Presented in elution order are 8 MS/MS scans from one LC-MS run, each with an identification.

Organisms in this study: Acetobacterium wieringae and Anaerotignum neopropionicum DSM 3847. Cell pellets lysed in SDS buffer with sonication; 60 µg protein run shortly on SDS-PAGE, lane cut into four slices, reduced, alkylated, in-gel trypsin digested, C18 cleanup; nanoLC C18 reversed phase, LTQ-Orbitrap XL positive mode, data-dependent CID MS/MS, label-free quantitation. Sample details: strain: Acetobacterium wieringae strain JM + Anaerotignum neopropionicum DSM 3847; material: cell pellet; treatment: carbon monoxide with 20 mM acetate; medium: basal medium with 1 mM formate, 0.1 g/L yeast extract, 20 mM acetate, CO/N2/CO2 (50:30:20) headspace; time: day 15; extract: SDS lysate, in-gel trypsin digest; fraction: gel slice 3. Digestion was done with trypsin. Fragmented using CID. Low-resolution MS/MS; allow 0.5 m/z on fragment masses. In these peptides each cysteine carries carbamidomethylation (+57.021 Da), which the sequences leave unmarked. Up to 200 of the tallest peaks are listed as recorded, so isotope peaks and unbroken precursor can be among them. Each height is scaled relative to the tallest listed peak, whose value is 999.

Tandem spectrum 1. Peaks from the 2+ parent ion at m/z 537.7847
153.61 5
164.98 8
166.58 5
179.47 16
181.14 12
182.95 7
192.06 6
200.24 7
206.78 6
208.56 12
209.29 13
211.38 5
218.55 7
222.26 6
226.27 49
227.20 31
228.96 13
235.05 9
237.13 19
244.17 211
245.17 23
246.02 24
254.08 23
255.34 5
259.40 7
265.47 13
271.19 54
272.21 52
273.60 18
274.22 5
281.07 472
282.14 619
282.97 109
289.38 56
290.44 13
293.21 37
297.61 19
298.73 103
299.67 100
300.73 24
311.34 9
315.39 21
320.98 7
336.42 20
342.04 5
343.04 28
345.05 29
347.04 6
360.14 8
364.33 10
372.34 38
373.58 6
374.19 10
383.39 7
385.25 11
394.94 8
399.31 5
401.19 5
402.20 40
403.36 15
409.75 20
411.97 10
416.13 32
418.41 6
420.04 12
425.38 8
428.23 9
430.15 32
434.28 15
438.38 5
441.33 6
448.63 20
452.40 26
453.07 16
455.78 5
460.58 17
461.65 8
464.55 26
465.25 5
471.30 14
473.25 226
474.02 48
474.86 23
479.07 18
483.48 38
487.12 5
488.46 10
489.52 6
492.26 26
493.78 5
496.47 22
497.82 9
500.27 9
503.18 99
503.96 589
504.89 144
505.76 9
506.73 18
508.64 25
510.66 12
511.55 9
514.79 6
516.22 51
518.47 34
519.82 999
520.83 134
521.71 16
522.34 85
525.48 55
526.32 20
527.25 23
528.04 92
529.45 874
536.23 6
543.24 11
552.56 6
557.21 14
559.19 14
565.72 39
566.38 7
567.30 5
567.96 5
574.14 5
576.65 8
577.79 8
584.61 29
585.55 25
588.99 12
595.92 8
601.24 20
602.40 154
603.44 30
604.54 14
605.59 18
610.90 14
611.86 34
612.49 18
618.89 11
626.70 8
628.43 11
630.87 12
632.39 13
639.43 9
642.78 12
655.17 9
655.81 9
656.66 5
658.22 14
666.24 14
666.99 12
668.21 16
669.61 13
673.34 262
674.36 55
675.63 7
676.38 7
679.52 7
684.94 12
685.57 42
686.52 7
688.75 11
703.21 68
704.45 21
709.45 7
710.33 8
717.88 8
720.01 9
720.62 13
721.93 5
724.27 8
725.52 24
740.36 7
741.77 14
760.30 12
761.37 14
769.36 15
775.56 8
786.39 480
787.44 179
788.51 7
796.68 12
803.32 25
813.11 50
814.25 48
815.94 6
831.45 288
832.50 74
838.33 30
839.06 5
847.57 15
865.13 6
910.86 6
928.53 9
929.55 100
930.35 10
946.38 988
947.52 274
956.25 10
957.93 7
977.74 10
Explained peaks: 946.38 -> y9, 786.39 -> y8, 831.45 -> b8, 947.52 -> y9 13C, 673.34 -> y7, 473.25 -> b4 or y5, 244.17 -> y2, 787.44 -> y8 13C, 602.40 -> y6 or b5, 929.55 -> y9-NH3, 832.50 -> b8 13C, 703.21 -> b6, 674.36 -> y7 13C, 271.19 -> b2-H2O, 402.20 -> b3, 372.34 -> y4, 315.39 -> y3, 403.36 -> b3 13C, 930.35 -> y9-NH3 13C
Match: KCLAETGAPK (99%)
Mods: only the fixed ones

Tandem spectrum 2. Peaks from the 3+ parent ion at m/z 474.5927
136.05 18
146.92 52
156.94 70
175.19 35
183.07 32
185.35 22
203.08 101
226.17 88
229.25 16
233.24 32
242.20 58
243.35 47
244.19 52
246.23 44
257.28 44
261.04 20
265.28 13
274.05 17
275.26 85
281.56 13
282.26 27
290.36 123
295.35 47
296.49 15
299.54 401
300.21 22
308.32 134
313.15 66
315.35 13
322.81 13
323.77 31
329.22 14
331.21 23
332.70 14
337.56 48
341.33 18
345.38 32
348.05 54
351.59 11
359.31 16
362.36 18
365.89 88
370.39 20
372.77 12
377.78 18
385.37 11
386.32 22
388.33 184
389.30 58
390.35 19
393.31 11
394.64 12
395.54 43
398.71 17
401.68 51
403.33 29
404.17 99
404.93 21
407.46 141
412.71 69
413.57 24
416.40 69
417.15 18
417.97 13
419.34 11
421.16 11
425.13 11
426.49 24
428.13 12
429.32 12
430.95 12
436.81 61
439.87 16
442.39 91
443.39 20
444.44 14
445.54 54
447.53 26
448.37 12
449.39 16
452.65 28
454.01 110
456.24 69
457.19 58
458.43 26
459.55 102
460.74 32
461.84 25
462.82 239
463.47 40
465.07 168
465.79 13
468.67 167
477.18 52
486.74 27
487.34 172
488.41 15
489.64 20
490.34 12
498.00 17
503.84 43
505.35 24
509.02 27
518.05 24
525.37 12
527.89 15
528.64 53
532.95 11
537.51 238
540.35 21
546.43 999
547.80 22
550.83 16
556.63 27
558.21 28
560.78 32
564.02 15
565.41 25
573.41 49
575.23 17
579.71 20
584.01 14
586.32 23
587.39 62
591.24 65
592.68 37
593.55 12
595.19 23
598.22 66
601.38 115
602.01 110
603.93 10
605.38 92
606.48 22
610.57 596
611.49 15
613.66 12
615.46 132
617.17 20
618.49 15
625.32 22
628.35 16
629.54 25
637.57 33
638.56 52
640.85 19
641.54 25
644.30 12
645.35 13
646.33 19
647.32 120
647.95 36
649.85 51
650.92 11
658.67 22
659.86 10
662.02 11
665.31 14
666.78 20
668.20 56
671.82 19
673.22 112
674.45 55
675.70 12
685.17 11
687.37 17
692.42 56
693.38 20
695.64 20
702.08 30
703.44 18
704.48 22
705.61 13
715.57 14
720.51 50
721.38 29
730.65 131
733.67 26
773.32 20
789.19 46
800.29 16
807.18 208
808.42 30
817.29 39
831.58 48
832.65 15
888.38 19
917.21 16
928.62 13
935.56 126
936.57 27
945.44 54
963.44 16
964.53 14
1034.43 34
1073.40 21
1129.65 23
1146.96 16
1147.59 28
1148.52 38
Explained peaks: 546.43 -> y9 2+, 610.57 -> y10 2+, 537.51 -> y9-H2O 2+, 807.18 -> b7, 388.33 -> y3, 487.34 -> y4, 407.46 -> y10 3+ or y7-H2O 2+, 308.32 -> y5 2+, 615.46 -> y5, 730.65 -> y6, 935.56 -> b8, 601.38 -> y10-H2O 2+, 203.08 -> b2, 404.17 -> b7 2+, 365.89 -> y6 2+, 275.26 -> y2, 591.24 -> b5, 389.30 -> y3 13C, 692.42 -> b6, 831.58 -> y7, 1034.43 -> b9, 1147.59 -> b10, 936.57 -> b8 13C, 331.21 -> b3, 693.38 -> b6 13C, 488.41 -> y4 13C, 832.65 -> y7 13C
Match: SDKPYTDQVIKK (99%)
Mods: none

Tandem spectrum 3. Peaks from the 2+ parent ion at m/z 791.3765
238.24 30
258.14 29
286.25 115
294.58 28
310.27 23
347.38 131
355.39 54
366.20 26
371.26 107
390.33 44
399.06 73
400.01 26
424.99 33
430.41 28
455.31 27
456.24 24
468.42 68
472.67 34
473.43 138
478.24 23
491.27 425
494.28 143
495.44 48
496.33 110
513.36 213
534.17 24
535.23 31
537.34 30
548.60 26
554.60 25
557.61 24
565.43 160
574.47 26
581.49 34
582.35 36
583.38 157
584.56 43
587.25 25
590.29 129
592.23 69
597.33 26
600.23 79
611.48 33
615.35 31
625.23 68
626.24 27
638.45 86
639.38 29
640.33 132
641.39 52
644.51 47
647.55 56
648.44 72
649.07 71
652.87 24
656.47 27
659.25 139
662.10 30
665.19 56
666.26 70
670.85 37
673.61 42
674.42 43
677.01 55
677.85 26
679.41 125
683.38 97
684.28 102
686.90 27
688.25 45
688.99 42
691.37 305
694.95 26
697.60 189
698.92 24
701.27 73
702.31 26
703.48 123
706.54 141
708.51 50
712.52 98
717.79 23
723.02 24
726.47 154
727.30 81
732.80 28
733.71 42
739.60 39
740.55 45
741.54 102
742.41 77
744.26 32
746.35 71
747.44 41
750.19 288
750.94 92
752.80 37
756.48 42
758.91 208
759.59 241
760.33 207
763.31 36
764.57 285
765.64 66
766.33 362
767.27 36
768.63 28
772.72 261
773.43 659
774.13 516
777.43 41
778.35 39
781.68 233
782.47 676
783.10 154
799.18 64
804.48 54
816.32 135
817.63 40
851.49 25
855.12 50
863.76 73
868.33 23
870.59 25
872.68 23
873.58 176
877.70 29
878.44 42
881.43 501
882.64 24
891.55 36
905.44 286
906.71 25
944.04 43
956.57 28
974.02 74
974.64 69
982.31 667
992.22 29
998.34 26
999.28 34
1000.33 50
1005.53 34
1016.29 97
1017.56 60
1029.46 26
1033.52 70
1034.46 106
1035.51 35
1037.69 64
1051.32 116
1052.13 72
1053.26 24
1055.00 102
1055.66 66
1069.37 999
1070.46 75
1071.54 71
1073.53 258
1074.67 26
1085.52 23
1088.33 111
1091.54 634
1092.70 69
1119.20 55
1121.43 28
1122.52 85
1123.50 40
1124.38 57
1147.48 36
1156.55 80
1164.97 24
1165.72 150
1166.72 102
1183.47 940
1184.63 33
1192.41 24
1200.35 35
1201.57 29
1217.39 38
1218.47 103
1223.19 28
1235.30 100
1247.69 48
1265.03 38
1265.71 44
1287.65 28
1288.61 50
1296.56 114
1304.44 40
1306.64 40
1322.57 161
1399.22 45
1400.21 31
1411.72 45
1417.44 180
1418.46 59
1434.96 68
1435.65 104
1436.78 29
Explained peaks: 1069.37 -> y10, 1183.47 -> y11, 782.47 -> precursor-H2O 2+, 982.31 -> y9, 881.43 -> y8, 766.33 -> y7, 513.36 -> b5, 1417.44 -> b14-H2O, 1322.57 -> b13, 565.43 -> y5, 583.38 -> b6-NH3 or y11-H2O 2+, 494.28 -> y4, 706.54 -> y13 2+, 816.32 -> b8, 347.38 -> y3, 679.41 -> y6, 286.25 -> b3, 1296.56 -> y12, 1088.33 -> b11, 496.33 -> b5-NH3, 371.26 -> a4, 1435.65 -> b14, 1218.47 -> b12-NH3, 684.28 -> b7-NH3, 1235.30 -> b12, 683.38 -> b7-H2O, 600.23 -> b6, 701.27 -> b7, 495.44 -> y4 13C, 767.27 -> y7 13C, 1184.63 -> y11 13C, 1436.78 -> b14 13C, 258.14 -> a3, 702.31 -> b7 13C
Match: VADLNSTDSNAM[Oxidation]SLK (99%)
Mods: oxidation on M12

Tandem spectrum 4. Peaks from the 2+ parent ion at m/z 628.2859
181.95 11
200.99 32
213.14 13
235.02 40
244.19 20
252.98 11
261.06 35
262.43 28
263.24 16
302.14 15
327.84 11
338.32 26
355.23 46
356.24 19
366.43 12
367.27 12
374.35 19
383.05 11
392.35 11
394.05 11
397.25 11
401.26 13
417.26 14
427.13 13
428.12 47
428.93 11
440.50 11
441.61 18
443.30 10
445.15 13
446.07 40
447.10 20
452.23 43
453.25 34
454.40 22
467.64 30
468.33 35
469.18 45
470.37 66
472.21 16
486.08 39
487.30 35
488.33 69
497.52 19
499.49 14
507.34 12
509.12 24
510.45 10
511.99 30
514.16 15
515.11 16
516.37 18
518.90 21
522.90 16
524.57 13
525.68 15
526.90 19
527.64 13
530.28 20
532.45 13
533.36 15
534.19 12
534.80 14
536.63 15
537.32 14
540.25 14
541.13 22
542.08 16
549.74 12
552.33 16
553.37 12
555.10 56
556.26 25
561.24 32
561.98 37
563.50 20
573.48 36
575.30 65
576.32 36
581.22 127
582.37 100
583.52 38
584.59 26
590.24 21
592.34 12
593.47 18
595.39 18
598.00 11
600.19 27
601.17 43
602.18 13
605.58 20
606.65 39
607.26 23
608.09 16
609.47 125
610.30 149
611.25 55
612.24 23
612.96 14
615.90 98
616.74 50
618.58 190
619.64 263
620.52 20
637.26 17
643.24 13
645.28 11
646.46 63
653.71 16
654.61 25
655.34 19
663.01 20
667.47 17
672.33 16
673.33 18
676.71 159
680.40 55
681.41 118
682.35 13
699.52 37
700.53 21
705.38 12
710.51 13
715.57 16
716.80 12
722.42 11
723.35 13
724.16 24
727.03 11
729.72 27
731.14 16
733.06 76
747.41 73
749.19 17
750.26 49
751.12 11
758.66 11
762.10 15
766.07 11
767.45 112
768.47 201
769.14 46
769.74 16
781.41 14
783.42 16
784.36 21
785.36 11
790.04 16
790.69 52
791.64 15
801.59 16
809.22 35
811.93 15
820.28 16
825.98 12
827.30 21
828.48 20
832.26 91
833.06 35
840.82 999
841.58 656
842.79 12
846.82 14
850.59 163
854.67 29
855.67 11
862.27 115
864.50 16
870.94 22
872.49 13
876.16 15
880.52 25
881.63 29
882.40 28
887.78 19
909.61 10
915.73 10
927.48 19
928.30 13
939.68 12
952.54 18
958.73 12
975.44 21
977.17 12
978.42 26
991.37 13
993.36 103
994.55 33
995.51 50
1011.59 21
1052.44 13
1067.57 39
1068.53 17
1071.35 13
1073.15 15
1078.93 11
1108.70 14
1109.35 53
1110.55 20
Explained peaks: 619.64 -> precursor-H2O 2+, 768.47 -> b7, 610.30 -> b5, 681.41 -> b6, 862.27 -> y8, 993.36 -> y9, 747.41 -> y7, 488.33 -> y4, 575.30 -> y5, 646.46 -> y6, 611.25 -> b5 13C, 1109.35 -> b10, 995.51 -> b9, 750.26 -> b7-H2O, 261.06 -> y2, 994.55 -> y9 13C, 978.42 -> b9-NH3, 509.12 -> b4, 975.44 -> y9-H2O, 682.35 -> b6 13C, 751.12 -> b7-H2O 13C
Match: DFMDTASNINK (99%)
Mods: none

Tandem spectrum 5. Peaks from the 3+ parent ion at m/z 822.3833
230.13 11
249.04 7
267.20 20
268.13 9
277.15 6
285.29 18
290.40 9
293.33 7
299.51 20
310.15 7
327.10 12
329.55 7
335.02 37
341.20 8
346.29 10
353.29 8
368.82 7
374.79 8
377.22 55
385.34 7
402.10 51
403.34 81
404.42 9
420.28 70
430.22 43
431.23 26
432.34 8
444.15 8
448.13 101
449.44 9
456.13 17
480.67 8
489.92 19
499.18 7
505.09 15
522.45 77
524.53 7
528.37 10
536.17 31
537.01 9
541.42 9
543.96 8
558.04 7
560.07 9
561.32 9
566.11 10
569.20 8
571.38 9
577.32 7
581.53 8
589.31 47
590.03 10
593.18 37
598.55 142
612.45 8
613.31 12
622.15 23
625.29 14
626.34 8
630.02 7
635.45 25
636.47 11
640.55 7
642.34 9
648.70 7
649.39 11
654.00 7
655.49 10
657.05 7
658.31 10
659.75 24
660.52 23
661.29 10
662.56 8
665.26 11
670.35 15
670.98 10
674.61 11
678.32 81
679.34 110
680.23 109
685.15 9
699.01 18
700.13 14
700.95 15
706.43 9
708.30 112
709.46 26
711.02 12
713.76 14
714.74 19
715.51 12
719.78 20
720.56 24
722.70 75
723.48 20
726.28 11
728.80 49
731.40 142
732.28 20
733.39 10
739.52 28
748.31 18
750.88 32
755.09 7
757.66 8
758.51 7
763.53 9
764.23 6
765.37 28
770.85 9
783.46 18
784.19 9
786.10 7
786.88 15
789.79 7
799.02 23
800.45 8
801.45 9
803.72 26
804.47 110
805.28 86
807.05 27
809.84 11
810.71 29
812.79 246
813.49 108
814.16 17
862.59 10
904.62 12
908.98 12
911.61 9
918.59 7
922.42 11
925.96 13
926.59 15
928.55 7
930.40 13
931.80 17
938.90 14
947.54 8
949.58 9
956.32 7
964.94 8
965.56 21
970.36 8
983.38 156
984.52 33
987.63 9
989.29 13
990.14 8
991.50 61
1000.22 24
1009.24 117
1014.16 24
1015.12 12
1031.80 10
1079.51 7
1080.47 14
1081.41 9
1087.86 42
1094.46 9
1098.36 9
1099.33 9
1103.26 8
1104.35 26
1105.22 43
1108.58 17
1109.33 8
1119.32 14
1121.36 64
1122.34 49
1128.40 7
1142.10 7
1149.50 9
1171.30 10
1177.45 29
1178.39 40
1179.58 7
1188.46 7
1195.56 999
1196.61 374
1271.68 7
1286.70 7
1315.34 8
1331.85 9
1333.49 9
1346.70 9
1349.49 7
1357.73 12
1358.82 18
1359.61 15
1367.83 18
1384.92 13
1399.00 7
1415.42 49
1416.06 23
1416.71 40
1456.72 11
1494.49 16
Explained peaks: 1009.24 -> b18 2+, 679.34 -> b11 2+, 448.13 -> b4-H2O, 728.80 -> b12 2+, 536.17 -> y6, 1177.45 -> b10-NH3, 965.56 -> b17 2+, 537.01 -> y6 13C
Match: THVQNEGWQNYVSDGTISGTSGK (90%)
Mods: none

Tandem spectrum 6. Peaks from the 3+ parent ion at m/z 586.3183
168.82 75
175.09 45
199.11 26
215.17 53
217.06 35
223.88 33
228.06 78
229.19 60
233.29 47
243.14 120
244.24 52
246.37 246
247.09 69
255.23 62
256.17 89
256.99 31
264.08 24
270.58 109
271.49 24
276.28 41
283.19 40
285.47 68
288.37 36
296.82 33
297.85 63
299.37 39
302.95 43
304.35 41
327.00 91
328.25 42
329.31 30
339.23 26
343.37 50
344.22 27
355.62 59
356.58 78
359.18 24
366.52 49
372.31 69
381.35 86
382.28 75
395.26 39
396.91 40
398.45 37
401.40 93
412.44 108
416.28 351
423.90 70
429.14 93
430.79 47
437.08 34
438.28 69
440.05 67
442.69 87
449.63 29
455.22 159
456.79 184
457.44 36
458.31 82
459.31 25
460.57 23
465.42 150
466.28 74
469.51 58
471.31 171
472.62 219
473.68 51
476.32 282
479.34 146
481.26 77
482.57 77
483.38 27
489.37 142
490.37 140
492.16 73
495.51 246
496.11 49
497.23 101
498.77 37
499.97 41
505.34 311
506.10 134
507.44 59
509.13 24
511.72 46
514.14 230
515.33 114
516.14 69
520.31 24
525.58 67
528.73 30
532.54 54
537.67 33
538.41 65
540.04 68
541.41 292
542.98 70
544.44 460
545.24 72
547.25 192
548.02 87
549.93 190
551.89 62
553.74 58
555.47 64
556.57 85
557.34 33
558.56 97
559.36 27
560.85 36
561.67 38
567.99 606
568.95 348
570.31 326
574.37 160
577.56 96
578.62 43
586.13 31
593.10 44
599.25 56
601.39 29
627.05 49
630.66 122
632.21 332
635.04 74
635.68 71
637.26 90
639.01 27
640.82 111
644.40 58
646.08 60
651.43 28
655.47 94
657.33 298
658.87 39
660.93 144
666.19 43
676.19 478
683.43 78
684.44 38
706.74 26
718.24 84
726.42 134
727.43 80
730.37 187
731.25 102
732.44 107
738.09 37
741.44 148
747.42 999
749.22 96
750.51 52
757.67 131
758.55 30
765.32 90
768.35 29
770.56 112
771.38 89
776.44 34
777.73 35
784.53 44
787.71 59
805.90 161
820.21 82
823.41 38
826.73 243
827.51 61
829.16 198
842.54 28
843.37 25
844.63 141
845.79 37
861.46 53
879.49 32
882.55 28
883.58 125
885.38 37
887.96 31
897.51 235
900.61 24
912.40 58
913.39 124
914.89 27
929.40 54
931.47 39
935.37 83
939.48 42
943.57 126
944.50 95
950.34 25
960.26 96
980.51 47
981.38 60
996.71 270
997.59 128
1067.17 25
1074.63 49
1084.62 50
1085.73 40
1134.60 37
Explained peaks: 747.42 -> y7, 676.19 -> y6, 541.41 -> b11 2+, 476.32 -> y4, 897.51 -> b9, 730.37 -> y7-NH3, 471.31 -> b4, 805.90 -> b16 2+, 726.42 -> b7, 243.14 -> b2, 770.56 -> b15 2+, 731.25 -> y7-NH3 13C, 655.47 -> b6, 458.31 -> y4-H2O, 727.43 -> b7 13C, 372.31 -> b3
Match: IEEVLAANGIASLEEAK (99%)
Mods: none

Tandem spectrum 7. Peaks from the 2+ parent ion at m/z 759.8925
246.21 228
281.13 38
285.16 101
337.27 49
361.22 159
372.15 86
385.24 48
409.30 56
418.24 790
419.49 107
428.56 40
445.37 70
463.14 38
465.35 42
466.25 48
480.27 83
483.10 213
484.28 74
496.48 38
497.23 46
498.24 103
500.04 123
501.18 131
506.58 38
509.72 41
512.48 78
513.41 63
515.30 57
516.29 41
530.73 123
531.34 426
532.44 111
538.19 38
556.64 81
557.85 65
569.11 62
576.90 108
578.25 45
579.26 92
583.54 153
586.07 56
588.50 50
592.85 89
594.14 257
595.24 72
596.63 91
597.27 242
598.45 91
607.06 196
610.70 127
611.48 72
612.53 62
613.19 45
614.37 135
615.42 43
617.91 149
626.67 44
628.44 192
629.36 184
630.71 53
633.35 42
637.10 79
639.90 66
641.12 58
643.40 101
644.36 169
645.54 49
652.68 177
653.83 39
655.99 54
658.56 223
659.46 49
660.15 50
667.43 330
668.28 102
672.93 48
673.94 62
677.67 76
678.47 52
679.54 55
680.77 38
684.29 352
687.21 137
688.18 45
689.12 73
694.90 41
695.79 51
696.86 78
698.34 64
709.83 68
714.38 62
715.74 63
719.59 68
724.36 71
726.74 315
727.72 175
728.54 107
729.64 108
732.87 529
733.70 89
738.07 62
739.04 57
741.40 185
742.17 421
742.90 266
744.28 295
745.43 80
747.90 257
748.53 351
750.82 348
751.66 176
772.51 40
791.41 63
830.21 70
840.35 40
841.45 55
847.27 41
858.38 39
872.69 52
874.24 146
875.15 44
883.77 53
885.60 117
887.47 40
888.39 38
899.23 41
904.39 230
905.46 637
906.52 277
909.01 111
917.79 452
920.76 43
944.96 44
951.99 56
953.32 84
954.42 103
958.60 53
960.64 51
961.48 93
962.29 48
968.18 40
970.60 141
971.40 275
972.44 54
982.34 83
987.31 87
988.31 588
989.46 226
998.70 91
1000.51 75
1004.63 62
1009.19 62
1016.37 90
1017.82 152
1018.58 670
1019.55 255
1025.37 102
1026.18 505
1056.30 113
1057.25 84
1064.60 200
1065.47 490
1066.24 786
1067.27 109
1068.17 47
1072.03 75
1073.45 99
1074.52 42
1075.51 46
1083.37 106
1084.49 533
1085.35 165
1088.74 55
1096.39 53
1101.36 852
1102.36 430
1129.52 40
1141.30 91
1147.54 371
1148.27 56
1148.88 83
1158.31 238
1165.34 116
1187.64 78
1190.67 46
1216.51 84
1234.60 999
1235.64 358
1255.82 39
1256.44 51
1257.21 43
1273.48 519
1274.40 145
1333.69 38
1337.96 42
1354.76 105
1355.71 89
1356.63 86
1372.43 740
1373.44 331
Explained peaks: 1234.60 -> y11, 1101.36 -> b10, 418.24 -> y4, 1018.58 -> y9, 905.46 -> y8, 988.31 -> b9, 1273.48 -> b12, 1102.36 -> b10 13C, 531.34 -> y5, 1147.54 -> y10, 1235.64 -> y11 13C, 750.82 -> precursor-H2O 2+, 667.43 -> y12 2+, 744.28 -> b7-NH3, 906.52 -> y8 13C, 971.40 -> b9-NH3, 1019.55 -> y9 13C, 597.27 -> b6-NH3, 246.21 -> y2, 989.46 -> b9 13C, 483.10 -> b5-H2O, 741.40 -> y7-NH3, 644.36 -> y6, 361.22 -> y3, 617.91 -> y11 2+, 1274.40 -> b12 13C, 614.37 -> b6, 501.18 -> b5, 532.44 -> y5 13C, 285.16 -> b3, 598.45 -> b6-NH3 13C, 372.15 -> b4, 745.43 -> b7-NH3 13C, 1000.51 -> y9-H2O, 972.44 -> b9-NH3 13C, 645.54 -> y6 13C, 615.42 -> b6 13C, 1129.52 -> y10-H2O, 887.47 -> y8-H2O, 858.38 -> b8-NH3, 1333.69 -> y12
Match: ANVSEIM[Oxidation]NIIGDVK (99%)
Mods: oxidation on M7

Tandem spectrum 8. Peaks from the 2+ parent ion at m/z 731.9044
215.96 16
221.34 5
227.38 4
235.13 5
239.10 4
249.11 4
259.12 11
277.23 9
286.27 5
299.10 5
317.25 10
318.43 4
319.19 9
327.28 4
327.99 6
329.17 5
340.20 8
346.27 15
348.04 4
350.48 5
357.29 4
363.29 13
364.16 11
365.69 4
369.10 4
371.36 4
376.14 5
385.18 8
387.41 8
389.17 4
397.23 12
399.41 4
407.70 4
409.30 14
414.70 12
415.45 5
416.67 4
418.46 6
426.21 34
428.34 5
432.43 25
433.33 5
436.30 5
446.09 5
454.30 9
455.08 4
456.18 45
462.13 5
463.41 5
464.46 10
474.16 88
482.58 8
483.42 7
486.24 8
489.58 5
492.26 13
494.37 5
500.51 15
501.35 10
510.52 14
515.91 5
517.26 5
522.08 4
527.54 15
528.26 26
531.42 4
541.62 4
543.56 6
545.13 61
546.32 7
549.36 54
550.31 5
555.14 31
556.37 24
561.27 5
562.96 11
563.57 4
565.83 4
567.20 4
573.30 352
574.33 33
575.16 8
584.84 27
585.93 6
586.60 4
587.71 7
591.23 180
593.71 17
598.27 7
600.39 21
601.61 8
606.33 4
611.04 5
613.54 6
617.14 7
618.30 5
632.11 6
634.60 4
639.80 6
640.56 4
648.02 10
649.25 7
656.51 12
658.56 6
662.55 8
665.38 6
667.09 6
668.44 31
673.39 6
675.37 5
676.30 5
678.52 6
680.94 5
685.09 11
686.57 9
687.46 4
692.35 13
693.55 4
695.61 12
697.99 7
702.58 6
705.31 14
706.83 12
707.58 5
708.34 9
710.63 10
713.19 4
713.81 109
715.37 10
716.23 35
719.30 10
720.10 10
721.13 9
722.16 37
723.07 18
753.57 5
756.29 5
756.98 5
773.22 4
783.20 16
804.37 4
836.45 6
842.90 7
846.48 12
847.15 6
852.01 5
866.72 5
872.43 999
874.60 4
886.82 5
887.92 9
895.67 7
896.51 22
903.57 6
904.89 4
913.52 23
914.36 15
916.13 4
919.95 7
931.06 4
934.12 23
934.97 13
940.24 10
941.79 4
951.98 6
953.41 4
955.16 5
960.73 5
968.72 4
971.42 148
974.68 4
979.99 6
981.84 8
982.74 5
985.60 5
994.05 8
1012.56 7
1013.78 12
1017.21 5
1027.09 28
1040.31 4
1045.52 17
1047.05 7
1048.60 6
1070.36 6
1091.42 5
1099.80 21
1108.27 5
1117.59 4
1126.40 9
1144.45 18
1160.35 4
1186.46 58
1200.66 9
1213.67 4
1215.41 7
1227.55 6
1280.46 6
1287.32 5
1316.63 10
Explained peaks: 872.43 -> y8, 573.30 -> b5-H2O, 591.23 -> b5, 971.42 -> y9, 474.16 -> b4-H2O, 1186.46 -> y11, 549.36 -> y5, 584.84 -> y11-H2O 2+, 896.51 -> b8-H2O, 1099.80 -> y10, 550.31 -> y5 13C
Match: EFSQVPIIMVTAK (99%)
Mods: none